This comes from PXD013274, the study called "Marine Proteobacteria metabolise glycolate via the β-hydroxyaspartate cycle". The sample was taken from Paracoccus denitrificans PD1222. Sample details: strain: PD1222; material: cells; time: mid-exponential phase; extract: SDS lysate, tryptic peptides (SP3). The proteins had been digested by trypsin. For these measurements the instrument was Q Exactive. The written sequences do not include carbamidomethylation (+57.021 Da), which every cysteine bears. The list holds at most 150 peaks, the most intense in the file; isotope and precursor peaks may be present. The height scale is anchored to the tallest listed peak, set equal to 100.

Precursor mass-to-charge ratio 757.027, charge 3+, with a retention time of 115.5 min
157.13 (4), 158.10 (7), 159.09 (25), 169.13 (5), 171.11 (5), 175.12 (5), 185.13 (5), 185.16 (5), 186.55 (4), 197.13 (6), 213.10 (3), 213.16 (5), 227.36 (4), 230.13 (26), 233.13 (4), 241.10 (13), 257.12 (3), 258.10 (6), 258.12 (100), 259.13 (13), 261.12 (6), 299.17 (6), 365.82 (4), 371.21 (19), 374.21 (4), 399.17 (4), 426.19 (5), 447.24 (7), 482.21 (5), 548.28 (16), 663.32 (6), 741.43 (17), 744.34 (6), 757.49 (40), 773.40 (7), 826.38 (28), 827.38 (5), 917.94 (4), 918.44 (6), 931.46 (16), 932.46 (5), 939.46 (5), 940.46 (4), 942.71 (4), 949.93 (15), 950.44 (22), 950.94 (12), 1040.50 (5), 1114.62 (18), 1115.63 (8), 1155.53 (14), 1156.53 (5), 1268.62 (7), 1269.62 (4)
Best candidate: WALPGPM(+15.99)TMIDTLYDTHYK (tentative) or WALPGPMTM(+15.99)IDTLYDTHYK (tentative)
The site of the modification is ambiguous.
Organism: Paracoccus denitrificans; Measured neutral mass: 2268.059 Da
Identified fragments (top candidate):
ion	m/z
AL-CO internal	157.13
immonium W	159.09
AL internal	185.13
a_2+	230.13
b_2+	258.12
b_2+ isotope	259.13
b_3+	371.21
PGPM(+15.99) internal	399.17
y_3+	447.24
y_4+	548.28
y_5+	663.32
y_6+	826.38
y_6+ isotope	827.38
y_16-CH4SO++	917.94
y_16-CH4SO++ isotope	918.44
y_7+	939.46
y_7+ isotope	940.46
y_16++	949.93
y_16++ isotope	950.44
y_16++ 2nd isotope	950.94
y_8+	1040.50
y_9+	1155.53
y_9+ isotope	1156.53
y_10+	1268.62
y_10+ isotope	1269.62